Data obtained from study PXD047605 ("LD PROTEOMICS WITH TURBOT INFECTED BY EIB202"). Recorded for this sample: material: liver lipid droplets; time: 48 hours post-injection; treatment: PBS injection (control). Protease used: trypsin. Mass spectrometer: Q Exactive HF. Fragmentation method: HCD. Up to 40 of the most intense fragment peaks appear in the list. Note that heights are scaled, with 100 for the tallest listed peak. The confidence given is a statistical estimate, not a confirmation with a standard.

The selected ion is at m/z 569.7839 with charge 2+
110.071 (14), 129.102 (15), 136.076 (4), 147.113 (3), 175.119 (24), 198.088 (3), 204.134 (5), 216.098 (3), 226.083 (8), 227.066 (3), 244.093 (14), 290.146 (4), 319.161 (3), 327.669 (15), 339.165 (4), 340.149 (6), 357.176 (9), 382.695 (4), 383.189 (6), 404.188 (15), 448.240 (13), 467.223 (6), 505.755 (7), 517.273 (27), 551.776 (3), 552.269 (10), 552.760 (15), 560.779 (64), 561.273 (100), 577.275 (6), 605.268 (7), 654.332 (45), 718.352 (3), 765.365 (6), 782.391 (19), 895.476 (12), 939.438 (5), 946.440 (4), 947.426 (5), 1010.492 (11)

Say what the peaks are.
{"110.071": "H immonium", "175.119": "y1", "216.098": "a2", "226.083": "b2-H2O", "227.066": "b2-NH3", "244.093": "b2", "290.146": "y2", "327.669": "y5++", "339.165": "b3-H2O", "340.149": "b3-NH3", "357.176": "b3", "382.695": "y6-H2O++", "383.189": "y6-NH3++", "404.188": "y3", "448.240": "y7++", "467.223": "b4-H2O", "505.755": "y8++", "517.273": "y4", "560.779": "prec-H2O++", "561.273": "prec-NH3++", "605.268": "b5-NH3", "654.332": "y5", "718.352": "b6-NH3", "765.365": "y6-NH3", "782.391": "y6", "895.476": "y7", "946.440": "b8-H2O", "947.426": "b8-NH3", "1010.492": "y8"}

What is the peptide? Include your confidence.
- QDLQHLNDR, probability 99%

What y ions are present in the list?
y1, y2, y3, y4, y5, y6, y7 and y8.

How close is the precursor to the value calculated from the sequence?
The error is +0.5 ppm, given a calculated m/z of 569.7836.

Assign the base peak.
For m/z 561.273, the assignment is prec-NH3++: the whole peptide after loss of ammonia.